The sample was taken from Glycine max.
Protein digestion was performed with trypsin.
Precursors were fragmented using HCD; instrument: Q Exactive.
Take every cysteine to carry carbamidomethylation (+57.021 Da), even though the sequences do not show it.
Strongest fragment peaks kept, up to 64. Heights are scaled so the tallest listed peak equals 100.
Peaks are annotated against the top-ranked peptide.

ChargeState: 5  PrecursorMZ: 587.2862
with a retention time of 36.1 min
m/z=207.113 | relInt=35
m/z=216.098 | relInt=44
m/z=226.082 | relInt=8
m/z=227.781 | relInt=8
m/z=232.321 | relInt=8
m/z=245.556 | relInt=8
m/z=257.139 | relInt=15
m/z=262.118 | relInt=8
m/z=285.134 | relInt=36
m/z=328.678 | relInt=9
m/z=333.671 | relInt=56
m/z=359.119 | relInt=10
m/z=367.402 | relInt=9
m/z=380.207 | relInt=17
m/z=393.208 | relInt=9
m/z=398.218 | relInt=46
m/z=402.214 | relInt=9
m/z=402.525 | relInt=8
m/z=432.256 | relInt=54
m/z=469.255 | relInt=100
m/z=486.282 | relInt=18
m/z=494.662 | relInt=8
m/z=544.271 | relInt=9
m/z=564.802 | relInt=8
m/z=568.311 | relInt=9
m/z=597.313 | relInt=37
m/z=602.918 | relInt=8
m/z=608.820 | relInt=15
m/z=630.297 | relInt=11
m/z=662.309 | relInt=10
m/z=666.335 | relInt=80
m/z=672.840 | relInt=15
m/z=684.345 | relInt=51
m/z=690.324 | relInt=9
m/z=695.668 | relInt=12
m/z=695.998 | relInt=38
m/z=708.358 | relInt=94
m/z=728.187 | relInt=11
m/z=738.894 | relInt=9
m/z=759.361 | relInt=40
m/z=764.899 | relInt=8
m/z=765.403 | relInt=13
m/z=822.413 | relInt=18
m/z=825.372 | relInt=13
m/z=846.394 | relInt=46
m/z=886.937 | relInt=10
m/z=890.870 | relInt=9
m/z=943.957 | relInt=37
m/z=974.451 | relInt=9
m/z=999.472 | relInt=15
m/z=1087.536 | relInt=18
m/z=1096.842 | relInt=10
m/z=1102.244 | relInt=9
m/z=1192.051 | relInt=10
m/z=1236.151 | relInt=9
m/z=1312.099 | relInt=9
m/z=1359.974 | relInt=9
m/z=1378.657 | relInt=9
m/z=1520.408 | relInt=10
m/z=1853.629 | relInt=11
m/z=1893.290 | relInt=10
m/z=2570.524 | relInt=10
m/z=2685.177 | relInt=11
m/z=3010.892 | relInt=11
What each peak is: 216.098 internal QS | 257.139 a2 | 262.118 internal FN | 285.134 b2 | 333.671 b6-H2O²⁺ | 359.119 internal NED | 380.207 b3-H2O | 398.218 b3 | 432.256 y3 | 469.255 b4 | 544.271 y9²⁺ | 597.313 b5 | 662.309 y5 | 666.335 b6-H2O | 672.840 y11²⁺ | 684.345 b6 | 708.358 y12²⁺ | 759.361 y6 | 764.899 y13²⁺ | 765.403 y13²⁺ M+1 | 822.413 y14²⁺ | 846.394 y7 | 886.937 y15²⁺ | 943.957 y16²⁺ | 974.451 y8 | 1087.536 y9
Ranking:
  HFLAQSFNTNEDIAEKLQSPDDERK (99%)
Modifications: none
Molecular formula: C126H194N36O45
Intensity explained: 67%
Backbone bonds with an ion: 17 of 24
Source protein: Glycinin G4 (GY4, P02858)
Residues: 236-260
Order not shown by the fragments: H1-F2, F7-T9, E15-K16, E23-K25